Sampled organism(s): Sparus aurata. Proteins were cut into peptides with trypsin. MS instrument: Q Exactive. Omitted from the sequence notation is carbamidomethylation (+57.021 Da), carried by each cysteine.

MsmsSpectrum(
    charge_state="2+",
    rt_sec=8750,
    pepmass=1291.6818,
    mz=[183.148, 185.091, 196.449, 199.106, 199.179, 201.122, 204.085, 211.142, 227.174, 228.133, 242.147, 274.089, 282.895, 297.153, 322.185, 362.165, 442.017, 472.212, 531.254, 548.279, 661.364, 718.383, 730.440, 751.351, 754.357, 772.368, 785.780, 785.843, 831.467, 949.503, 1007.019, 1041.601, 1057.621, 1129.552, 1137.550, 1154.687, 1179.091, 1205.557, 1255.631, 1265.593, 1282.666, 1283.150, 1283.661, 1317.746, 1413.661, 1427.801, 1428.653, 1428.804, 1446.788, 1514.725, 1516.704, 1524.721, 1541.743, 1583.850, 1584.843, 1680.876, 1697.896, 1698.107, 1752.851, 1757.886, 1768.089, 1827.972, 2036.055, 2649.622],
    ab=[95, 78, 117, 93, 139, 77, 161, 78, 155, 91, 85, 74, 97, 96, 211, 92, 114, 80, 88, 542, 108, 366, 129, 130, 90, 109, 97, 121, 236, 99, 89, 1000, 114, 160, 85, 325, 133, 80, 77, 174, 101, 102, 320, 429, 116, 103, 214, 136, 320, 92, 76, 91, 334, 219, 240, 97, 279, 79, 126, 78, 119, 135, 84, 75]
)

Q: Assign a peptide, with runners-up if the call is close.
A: LIVEDDSLNHEYLPILGLPEFR (confident)

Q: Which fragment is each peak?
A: 1041.601: y9 | 548.279: y4 | 1317.746: y11 | 718.383: y6 | 1541.743: b13 | 1154.687: y10 | 1446.788: y12 | 1697.896: y14 | 1584.843: y13 13C | 831.467: y7 | 1583.850: y13 | 1428.653: b12 | 322.185: y2 | 1265.593: b11 | 227.174: b2 | 199.179: a2 | 772.368: b7 | 661.364: y5 | 1283.150: precursor-NH3(2+) | 1282.666: precursor-H2O(2+) | 949.503: y16(2+) | 1680.876: y14-NH3 | 183.148: internal-LP-CO | 1524.721: b13-NH3 | 228.133: internal-LN | 754.357: b7-H2O | 1007.019: y17(2+) | 531.254: y4-NH3 | 211.142: internal-LP | 201.122: internal-SL

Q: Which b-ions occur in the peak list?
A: b2, b7, b11, b12 and b13.